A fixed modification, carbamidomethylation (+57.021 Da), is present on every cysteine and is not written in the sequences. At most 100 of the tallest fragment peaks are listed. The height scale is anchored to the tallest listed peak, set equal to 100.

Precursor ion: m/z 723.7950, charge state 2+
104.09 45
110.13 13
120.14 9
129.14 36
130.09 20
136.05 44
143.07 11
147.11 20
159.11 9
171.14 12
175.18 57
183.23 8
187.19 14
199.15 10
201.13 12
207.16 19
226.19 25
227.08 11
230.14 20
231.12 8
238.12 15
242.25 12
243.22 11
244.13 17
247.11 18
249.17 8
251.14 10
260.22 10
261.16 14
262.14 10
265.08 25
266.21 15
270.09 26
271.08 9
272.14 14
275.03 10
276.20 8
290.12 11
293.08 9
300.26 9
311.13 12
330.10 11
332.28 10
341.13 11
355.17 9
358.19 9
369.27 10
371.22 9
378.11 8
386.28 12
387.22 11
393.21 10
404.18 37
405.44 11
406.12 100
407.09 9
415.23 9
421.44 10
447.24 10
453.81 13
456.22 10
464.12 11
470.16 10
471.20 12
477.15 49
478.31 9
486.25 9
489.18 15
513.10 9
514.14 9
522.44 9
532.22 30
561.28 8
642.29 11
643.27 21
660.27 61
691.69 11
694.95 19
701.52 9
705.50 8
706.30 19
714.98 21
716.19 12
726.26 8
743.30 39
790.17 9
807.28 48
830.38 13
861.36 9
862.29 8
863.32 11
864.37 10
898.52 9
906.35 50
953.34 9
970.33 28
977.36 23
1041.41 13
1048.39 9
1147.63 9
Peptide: [-17.0265]-QYMAYM[+15.9949]QQNDR [99%]
Monoisotopic mass: 1445.5704 Da
Error: +3.5 ppm
Intensity explained: 39%
Bonds covered: 9 of 10
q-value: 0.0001
Neutral mass: 1445.575 Da
Fragment assignments: 175.18 -> y1, 290.12 -> y2, 404.18 -> y3, 532.22 -> y4, 660.27 -> y5, 807.28 -> y6, 970.33 -> y7, 1041.41 -> y8, 275.03 -> b2, 406.12 -> b3, 477.15 -> b4, 272.14 -> y2-H2O, 642.29 -> y5-H2O, 643.27 -> y5-NH3, 953.34 -> y7-NH3, 247.11 -> a2, 378.11 -> a3, 714.98 -> precursor-H2O++, 104.09 -> immonium M, 136.05 -> immonium Y, 407.09 -> b3 M+1, 478.31 -> b4 M+1

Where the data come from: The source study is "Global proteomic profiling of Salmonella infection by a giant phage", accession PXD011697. Source organism: Salmonella phage SPN3US. Conditions of this sample: material: cells; medium: M9CA medium with glucose. Digest: trypsin. Acquired on Orbitrap Fusion Lumos. Fragment tolerance: 0.5 m/z.